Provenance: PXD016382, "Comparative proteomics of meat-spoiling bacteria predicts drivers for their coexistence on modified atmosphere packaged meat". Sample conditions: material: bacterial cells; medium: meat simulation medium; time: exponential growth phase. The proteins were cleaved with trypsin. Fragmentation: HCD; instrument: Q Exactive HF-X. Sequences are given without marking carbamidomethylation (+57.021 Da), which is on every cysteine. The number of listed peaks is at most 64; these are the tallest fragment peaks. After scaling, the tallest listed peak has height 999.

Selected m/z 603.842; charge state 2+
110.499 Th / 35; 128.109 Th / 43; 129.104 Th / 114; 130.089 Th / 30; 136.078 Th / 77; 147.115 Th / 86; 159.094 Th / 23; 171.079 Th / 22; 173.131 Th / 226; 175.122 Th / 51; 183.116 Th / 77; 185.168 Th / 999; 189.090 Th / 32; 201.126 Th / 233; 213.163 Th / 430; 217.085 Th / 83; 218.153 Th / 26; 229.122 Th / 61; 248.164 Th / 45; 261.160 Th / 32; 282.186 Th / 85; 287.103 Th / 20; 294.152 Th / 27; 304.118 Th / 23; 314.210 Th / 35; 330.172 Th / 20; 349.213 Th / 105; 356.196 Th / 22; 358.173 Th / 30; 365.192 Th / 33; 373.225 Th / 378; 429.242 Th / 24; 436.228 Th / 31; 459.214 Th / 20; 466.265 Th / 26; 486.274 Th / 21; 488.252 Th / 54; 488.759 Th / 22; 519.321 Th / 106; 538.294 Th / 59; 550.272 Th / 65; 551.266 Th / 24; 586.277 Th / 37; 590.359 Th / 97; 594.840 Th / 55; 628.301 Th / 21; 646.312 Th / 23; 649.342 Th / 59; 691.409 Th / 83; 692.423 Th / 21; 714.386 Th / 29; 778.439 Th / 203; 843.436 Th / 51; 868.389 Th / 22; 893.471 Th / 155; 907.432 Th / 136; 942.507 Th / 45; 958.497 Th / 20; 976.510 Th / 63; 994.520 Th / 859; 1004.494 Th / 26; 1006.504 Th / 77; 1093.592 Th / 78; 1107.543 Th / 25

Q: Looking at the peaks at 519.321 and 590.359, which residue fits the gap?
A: The separation is 71.038, consistent with alanine (A) at residue mass 71.037.

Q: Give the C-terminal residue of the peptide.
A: K (lysine).

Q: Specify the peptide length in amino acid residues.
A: The peptide has 12 residues.

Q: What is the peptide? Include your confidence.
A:
* IVTDSTAGLTTK	almost certain

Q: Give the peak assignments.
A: 185.17: a2; 994.52: y10; 213.16: b2; 778.44: y8; 893.47: y9; 129.10: y1-H2O; 519.32: y5; 349.21: y3; 590.36: y6; 147.12: y1; 691.41: y7; 217.09: internal TD; 1093.59: y11; 976.51: y10-H2O; 538.29: y11-H2O²⁺; 594.84: p-H2O²⁺; 248.16: y2; 314.21: b3; 189.09: internal ST; 130.09: y1-NH3; 429.24: b4; 304.12: internal TDS; 488.76: y10-H2O²⁺; 171.08: internal ST-H2O
Probable co-eluting peptide: VTVEEVNAAM[Oxidation]K/2 at m/z 603.81, with 201.13: b2; 294.15: y2; 365.19: y3; 436.23: y4; 550.27: y5; 649.34: y6; 907.43: y8; 1006.50: y9